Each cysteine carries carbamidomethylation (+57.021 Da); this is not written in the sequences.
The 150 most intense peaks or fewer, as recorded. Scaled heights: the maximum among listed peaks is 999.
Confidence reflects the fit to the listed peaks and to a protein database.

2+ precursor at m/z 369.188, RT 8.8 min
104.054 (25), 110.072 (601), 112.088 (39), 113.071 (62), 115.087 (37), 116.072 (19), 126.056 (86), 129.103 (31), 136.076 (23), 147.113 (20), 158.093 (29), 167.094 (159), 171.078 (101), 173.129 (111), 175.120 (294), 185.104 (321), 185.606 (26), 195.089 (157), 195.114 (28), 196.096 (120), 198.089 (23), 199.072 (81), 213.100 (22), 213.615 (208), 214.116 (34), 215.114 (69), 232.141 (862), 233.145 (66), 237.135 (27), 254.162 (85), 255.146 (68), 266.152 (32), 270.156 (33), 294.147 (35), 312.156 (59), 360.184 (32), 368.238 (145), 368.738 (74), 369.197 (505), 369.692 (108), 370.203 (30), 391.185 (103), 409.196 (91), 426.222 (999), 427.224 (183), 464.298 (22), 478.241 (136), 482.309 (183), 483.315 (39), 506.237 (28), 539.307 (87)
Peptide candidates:
1. (pyro)-QSLGHGR: 95%
Modifications: cyclisation to pyroglutamate on the N-terminus
Chemical formula: C30H48N12O10
Monoisotopic mass: 736.3616 Da
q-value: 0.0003
Protein match: Hornerin (HRNR, Q86YZ3)
Position in protein: 292-298
Taxon: Homo sapiens
Measured neutral mass: 736.361 Da
Residues whose order the peaks leave open: Q1-S2, G4-H5
Annotated peaks:
* 175.120 = y1+
* 232.141 = y2+
* 426.222 = y4+
* 213.615 = y4++
* 539.307 = y5+
* 270.156 = y5++
* 199.072 = b2+
* 312.156 = b3+
* 506.237 = b5+
* 158.093 = y1-NH3+
* 215.114 = y2-NH3+
* 409.196 = y4-NH3+
* 294.147 = b3-H2O+
* 171.078 = a2+
* 478.241 = a5+
* 360.184 = parent-H2O++
* 167.094 = int GH-CO
* 195.089 = int GH
* 110.072 = immonium H
* 112.088 = immonium R-NH3
* 214.116 = y4++ isotope
* 233.145 = y2+ isotope
* 427.224 = y4+ isotope

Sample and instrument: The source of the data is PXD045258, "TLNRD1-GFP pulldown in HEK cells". Sample organism: Homo sapiens. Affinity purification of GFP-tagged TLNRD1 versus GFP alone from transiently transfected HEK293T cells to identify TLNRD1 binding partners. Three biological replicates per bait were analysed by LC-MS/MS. Sample conditions: strain: HEK293T; material: cell lysate; genotype: transient expression of GFP; treatment: GFP bait (control); medium: DMEM with 10% fetal bovine serum; extract: GFP-Trap pulldown. The protein sample was treated with trypsin for digestion. Acquired on Orbitrap Fusion Lumos with HCD.